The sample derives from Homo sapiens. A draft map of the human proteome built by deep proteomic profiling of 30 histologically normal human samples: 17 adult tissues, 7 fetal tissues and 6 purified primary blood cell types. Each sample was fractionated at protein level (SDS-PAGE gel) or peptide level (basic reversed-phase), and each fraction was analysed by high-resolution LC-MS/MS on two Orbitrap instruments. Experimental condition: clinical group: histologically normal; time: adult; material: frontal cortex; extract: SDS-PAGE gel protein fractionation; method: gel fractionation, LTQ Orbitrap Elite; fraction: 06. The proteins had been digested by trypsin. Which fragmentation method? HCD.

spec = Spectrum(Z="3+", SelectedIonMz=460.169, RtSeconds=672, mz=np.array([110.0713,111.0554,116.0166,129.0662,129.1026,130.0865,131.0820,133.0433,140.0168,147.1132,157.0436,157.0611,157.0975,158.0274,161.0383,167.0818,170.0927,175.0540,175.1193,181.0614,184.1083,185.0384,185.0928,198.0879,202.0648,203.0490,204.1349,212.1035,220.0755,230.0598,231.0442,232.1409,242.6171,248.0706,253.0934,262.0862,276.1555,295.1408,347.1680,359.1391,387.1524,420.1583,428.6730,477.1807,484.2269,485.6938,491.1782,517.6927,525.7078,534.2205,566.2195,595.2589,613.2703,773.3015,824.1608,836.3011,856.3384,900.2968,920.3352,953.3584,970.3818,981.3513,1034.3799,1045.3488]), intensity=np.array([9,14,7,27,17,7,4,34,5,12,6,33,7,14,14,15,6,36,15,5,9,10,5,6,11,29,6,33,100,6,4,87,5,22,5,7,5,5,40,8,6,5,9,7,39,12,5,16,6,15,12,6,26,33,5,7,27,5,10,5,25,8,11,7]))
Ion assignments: 175.12: y1; 232.14: y2; 347.17: y3; 484.23: y4; 242.62: y4++; 613.27: y5; 773.30: y6; 387.15: y6++; 920.34: y7; 1034.38: y8; 517.69: y8++; 566.22: y9++; 248.07: b2; 595.26: y5-H2O; 856.34: y7-CH4SO; 970.38: y8-CH4SO; 485.69: y8-CH4SO++; 534.22: y9-CH4SO++; 230.06: b2-H2O; 133.04: a1; 220.08: a2; 157.10: int SP-CO; 167.08: int SP-H2O; 184.11: int PN-CO; 185.09: int SP; 212.10: int PN; 253.09: int HD; 262.09: int NM(ox); 359.14: int PNM(ox); 110.07: Imm-H
Proposed peptide: C(cam)SPNM(ox)C(cam)EHDGR (0.99)
Mods: carbamidomethylation on C1, oxidation on M5 and carbamidomethylation on C6
Chemical formula: C50H79N19O21S3
Protein match: Contactin-associated protein 1 (CNTNAP1, P78357)
Location: 544-554
Order not fixed by the main ion series: C1-S2